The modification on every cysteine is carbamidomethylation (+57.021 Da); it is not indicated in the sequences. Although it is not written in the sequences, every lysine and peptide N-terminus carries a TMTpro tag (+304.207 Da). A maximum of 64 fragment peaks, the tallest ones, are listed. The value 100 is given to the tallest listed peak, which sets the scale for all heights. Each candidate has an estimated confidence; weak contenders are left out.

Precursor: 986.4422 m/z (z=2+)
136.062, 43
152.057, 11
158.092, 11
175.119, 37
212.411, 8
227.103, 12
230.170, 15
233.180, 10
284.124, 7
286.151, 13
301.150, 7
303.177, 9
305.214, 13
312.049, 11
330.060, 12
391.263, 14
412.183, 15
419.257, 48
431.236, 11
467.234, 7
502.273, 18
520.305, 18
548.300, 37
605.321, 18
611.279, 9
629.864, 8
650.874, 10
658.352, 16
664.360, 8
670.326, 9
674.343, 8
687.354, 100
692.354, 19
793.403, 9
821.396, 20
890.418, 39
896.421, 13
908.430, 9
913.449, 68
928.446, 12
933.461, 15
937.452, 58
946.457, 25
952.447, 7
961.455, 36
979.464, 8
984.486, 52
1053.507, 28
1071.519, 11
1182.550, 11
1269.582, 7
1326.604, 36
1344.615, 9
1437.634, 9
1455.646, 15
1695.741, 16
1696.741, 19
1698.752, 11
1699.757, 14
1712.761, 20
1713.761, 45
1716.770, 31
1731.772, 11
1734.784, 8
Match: NEGSES(ph)APEGQAQQR 0.99
Bond coverage: 12 of 14
Explained peaks: y1 (175.119); y2 (303.177); y3 (431.236); y4 (502.273); y6 (687.354); y8 (913.449); y9 (984.486); b1 (419.257); b2 (548.300); b3 (605.321); b4 (692.354); b5 (821.396); y1-NH3 (158.092); y2-NH3 (286.151); y6-NH3 (670.326); y8-NH3 (896.421); y10-H3PO4 (1053.507); y11-H3PO4 (1182.550); y12-H3PO4 (1269.582); y13-H3PO4 (1326.604); y14-H3PO4 (1455.646); b4-H2O (674.343); b6-H3PO4 (890.418); b7-H3PO4 (961.455); a1 (391.263); a2 (520.305); a4 (664.360); a5 (793.403); prec-H3PO4^2 (937.452); PE internal (227.103); PEG internal (284.124); PEGQ internal (412.183); PEGQAQ internal (611.279); intact tag (305.214)

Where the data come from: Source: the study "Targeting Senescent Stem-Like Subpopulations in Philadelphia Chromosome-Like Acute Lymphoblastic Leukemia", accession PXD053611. Organism(s): Mus musculus. Sample conditions: run type: fraction series; material: leukemia cells from xenograft; health: CRLF2-rearranged Ph-like B-cell acute lymphoblastic leukemia; treatment: ruxolitinib in vivo; extract: TiO2 phosphopeptide enrichment; mixed channels: ruxolitinib 0, 3, 7, 28, 56 days in two xenograft models; fraction: 6. The digestion used trypsin. Instrument: Q Exactive HF (fragmentation by HCD).